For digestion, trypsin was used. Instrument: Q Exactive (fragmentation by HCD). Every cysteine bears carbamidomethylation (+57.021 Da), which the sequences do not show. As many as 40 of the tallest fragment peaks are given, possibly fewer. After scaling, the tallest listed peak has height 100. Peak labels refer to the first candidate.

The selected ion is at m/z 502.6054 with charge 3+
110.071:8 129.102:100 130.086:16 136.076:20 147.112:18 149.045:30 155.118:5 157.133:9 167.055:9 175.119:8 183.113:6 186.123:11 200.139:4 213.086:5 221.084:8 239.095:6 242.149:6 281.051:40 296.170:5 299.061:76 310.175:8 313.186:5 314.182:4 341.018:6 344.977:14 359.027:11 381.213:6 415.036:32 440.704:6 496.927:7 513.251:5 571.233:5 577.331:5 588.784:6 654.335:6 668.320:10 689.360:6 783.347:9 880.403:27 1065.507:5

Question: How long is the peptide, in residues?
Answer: It contains 14 residues.

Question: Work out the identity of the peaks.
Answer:
- 129.102: y1-H2O
- 130.086: y1-NH3
- 136.076: imm. Y
- 147.112: y1
- 183.113: b2-NH3
- 200.139: b2
- 310.175: y2
- 313.186: internal-AIQ
- 314.182: internal-QGK
- 381.213: y3
- 440.704: y8(2+)
- 496.927: prec-NH3(3+)
- 571.233: internal-PDSAEA
- 588.784: y11-NH3(2+)
- 668.320: y6
- 783.347: y7
- 880.403: y8

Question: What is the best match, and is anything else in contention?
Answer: KAIQGKPDSAEAYK (prob. 99%)

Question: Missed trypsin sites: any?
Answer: 1, C-terminal to K1.

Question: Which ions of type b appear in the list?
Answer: b2.

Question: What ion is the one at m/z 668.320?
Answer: The peak at m/z 668.320 belongs to y6, i.e. the last 6 residues (SAEAYK), charge 1+.

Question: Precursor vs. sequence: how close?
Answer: The m/z calculates to 502.6035, so the error is +3.9 ppm.